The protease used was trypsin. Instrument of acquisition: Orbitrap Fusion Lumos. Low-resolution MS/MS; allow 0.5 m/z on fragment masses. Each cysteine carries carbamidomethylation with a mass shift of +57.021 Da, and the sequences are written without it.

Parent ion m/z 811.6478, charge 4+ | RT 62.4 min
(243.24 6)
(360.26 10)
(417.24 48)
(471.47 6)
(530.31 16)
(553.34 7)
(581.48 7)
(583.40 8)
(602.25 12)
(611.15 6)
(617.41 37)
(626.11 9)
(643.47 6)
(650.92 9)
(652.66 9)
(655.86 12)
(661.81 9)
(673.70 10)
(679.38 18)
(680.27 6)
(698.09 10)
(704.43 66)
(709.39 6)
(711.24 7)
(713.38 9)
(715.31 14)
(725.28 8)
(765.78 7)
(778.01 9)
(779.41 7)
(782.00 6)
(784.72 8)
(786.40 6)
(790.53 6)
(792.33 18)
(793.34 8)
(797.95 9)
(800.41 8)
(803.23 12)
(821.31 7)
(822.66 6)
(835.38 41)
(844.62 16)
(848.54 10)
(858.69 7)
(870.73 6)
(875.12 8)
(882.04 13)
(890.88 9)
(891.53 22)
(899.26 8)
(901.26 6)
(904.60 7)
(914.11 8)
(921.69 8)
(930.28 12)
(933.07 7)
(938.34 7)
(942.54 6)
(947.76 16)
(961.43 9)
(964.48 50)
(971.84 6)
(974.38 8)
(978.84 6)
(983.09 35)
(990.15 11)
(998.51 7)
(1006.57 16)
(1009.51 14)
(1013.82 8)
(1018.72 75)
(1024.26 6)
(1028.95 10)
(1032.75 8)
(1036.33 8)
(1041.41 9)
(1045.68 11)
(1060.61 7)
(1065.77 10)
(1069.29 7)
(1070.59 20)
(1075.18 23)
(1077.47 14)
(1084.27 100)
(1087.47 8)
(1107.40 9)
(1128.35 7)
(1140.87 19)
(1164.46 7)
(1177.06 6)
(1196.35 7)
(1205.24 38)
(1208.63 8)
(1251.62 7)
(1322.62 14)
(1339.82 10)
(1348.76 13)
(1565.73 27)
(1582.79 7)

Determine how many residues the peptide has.
Its length is 34 residues.

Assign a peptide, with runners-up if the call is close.
RASDFGGTVDTGSAGSVKSIAAMLEMSSIGGGAR
Est. probability: 0.99
Alternatives: none found

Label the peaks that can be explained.
b23^2	1084.27
b22^2	1018.72
y8	704.43
y10	964.48
y5	417.24
y9	835.38
b25^2	1205.24
y7	617.41
b21^2	983.09
b17	1565.73
b23-H2O^2	1075.18
b24^2	1140.87
b8	792.33
b22^3	679.38
b10	1006.57
b20^2	947.76
y6	530.31
b14	1322.62
y11	1077.47
b22-H2O^2	1009.51
b28-H2O^2	1348.76
b19-H2O^2	882.04
b21^3	655.86
y4	360.26
y23^3	713.38
b19^2	890.88
b11	1107.40
b14^2	661.81
y20^2	961.43
y12	1208.63
b8+i	793.34
y23^2	1069.29
b12	1164.46
b13	1251.62
y25^2	1177.06

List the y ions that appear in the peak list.
y4, y5, y6, y7, y8, y9, y10, y11, y12, y20, y23 and y25.

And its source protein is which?
Caskin-1 isoform X1 (CASKIN1, A0ABM5EZ74), residues 1095 to 1128.

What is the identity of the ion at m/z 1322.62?
m/z 1322.62 represents b14, namely the first 14 residues (RASDFGGTVDTGSA), charge 1+.